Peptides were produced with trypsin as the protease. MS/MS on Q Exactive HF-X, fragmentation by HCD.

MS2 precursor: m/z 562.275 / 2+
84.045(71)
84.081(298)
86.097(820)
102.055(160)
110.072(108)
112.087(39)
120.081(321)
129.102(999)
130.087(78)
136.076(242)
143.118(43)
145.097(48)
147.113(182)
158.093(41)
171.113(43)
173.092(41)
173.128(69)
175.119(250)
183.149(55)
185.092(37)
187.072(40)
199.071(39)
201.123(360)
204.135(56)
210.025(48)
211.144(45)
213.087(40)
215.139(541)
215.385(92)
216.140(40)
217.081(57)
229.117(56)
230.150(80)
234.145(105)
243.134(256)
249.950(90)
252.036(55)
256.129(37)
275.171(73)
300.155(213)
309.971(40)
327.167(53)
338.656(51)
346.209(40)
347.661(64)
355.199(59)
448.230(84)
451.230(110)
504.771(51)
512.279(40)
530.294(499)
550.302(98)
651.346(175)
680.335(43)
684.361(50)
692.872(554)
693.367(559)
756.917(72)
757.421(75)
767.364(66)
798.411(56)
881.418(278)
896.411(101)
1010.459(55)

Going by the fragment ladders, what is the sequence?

The precursor sits at m/z 562.275 with charge 2+, so the neutral mass is 1122.535 Da.

y ladder (C-terminus first), start = water + proton (19.018):
y1 147.113: +128.095 = K
y2 204.135: +57.022 = G
y3 275.171: +71.036 = A
y4 346.209: +71.038 = A
y6 530.294: +184.085 = maybe P + S; order not shown
y 881.418: +351.124 = residues not identified by this step
y 1010.459: +129.041 = a mass that would fit E
Subtract the last y ion from the whole peptide (MH+): 113.08 = L/I

With a proton (1.007) as the starting point, the b ladder from the N-terminus reads:
b2 243.134: +242.127 = maybe E + L/I, or K + N; order not shown
b3 300.155: +57.021 = G

b 300.155 plus y 530.294 differs from the neutral mass plus two protons by 294.10 = maybe F + M(+15.99), or M + Y; order not shown

Combined: L<gap 129.041>G<gap 294.10><gap 184.085>AAGK. These steps give only the mass of each gap. Mass does not tell L from I, so L stands for either.

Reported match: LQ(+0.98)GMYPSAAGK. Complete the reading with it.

129.041: Q(+0.98), 129.043 by calculation
294.10: MY, 294.104 by calculation
184.085: PS, 184.085 by calculation
Total: 1122.538 Da calculated, 1122.535 Da from the precursor.

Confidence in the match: confident
Fragment matches:
mz,ion
129.10,y1-H2O
86.10,imm L/I
215.14,a2
530.29,y6
84.08,imm K-NH3
881.42,y9
243.13,b2
136.08,imm Y
300.16,b3
147.11,y1
130.09,y1-NH3
275.17,y3
204.14,y2
1010.46,y10
327.17,internal PSAA
346.21,y4
512.28,y6-H2O
187.07,internal Q(+0.98)G
256.13,internal PSA
185.09,internal PS